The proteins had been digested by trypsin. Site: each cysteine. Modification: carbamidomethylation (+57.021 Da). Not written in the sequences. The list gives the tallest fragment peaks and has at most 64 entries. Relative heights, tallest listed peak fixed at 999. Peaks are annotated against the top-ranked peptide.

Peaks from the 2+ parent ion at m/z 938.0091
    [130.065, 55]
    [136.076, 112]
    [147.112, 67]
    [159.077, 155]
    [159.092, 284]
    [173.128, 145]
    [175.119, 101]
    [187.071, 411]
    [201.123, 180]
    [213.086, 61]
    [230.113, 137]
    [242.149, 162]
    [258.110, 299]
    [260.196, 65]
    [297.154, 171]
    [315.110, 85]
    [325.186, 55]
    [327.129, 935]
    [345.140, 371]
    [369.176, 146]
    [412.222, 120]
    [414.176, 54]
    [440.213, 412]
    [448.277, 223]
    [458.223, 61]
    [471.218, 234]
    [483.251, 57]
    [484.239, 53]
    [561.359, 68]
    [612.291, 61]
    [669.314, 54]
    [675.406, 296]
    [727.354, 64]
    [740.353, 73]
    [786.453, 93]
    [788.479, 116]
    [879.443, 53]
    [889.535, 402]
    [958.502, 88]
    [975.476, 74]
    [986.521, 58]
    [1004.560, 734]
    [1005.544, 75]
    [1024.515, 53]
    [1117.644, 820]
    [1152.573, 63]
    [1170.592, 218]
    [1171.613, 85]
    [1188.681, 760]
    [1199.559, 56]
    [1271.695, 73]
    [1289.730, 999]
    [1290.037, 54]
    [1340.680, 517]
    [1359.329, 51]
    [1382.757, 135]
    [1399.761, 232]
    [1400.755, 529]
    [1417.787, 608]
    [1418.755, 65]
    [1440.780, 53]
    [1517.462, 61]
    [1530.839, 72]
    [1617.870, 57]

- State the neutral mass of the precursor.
  The calculation (m/z − 1.00728) × 2 returns 1874.004 Da.

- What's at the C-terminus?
  It is lysine (K).

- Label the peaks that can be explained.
  147.112 (y1); 159.077 (a2); 173.128 (int. SI-CO); 187.071 (b2); 201.123 (int. SI); 230.113 (a3); 242.149 (int. IQ); 258.110 (b3); 260.196 (y2); 327.129 (b4-H2O); 345.140 (b4); 440.213 (b5-H2O); 448.277 (y4); 458.223 (b5); 561.359 (y5); 669.314 (b7-H2O); 675.406 (y6); 740.353 (b8-H2O); 788.479 (y7); 889.535 (y8); 1004.560 (y9); 1117.644 (y10); 1188.681 (y11); 1289.730 (y12); 1400.755 (y13-NH3); 1417.787 (y13)

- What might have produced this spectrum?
  - DAASIQTALDTINLSTLK, probability 99%